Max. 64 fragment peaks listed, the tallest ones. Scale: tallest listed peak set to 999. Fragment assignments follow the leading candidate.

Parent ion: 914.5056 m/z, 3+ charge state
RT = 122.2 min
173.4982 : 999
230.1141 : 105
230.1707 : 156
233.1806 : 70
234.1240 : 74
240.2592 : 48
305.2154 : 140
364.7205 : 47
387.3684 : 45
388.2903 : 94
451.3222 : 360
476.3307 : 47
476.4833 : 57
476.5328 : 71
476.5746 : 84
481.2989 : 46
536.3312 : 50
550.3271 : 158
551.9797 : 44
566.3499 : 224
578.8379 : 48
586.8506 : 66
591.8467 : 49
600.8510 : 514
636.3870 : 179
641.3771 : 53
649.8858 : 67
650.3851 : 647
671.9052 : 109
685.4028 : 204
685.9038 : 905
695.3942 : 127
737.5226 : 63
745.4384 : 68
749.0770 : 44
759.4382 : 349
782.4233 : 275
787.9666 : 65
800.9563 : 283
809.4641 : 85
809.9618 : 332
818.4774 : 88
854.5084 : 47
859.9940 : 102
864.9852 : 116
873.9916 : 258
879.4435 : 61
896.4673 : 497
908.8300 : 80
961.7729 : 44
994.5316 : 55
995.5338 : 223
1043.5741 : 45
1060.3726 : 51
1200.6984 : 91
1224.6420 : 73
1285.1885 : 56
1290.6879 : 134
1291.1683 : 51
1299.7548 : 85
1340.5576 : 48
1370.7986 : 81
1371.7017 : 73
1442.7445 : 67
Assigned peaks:
451.3222,y_1
566.3499,y_2
695.3942,y_3
782.4233,y_4
896.4673,y_5
995.5338,y_6
1224.6420,y_8
1371.7017,y_9
1442.7445,y_10
737.5226,b_1
550.3271,b_4++
1200.6984,b_5
600.8510,b_5++
1299.7548,b_6
650.3851,b_6++
1370.7986,b_7
685.9038,b_7++
759.4382,b_8++
809.9618,b_9++
873.9916,b_10++
879.4435,y_5-NH3
591.8467,b_5-H2O++
641.3771,b_6-H2O++
800.9563,b_9-H2O++
864.9852,b_10-H2O++
908.8300,p-NH3+++
230.1141,TQ internal
305.2154,cleaved tag
ID: [TMTpro]-K[TMTpro]TC[Carbamidomethyl]TTVAFTQVNSEDK[TMTpro]
Chance of being right: 99%
Molecular formula: C100[13C]21H200N24[15N]6O38S
Matched intensity: 64%
Cleavages seen: 13 of 15
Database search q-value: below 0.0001
From protein: Large ribosomal subunit protein eL8 (Rpl7a, P12970)
Residues: 197-212
Organism: Mus musculus

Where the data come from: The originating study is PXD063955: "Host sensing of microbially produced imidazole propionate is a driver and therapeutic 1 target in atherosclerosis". The sample comes from Mus musculus. Proteins were cut into peptides with trypsin. Measured on Orbitrap Fusion (HCD).